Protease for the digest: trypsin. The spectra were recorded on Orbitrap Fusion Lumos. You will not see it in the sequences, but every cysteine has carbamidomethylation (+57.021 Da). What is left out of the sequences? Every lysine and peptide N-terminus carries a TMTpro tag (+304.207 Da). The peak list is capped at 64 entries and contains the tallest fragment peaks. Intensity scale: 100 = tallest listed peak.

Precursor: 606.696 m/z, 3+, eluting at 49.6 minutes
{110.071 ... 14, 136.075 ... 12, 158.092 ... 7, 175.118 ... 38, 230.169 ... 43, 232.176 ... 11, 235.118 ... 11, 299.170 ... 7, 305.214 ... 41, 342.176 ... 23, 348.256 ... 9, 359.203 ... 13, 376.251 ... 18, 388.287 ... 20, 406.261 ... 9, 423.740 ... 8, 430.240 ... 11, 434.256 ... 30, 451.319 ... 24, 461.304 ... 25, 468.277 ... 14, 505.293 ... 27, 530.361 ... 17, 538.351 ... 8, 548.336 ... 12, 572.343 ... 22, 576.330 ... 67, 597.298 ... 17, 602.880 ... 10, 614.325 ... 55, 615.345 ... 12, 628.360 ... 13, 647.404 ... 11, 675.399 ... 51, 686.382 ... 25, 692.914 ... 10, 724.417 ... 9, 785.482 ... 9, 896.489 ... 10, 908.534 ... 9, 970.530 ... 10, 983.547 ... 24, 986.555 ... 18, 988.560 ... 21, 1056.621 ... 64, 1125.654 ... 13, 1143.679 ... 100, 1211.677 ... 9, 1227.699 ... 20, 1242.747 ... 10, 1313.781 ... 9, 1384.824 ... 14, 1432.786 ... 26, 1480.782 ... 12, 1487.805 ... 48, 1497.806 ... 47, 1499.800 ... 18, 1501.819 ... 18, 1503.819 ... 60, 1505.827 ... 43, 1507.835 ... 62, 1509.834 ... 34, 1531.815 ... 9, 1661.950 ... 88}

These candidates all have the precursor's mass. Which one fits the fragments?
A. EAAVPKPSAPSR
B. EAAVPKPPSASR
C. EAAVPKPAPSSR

Chosen: A (EAAVPKPSAPSR).

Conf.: 99%
Peak identities:
y1+	175.118
y3+	359.203
y4+	430.240
y6+	614.325
y8+	1143.679
y8++	572.343
y9+	1242.747
y10+	1313.781
y11+	1384.824
y11++	692.914
b1+	434.256
b2+	505.293
b3+	576.330
b4+	675.399
b6++	602.880
y1-NH3+	158.092
y3-NH3+	342.176
y6-NH3+	597.298
a1+	406.261
a3+	548.336
a4+	647.404
int. PKPSA	785.482
tag ion	305.214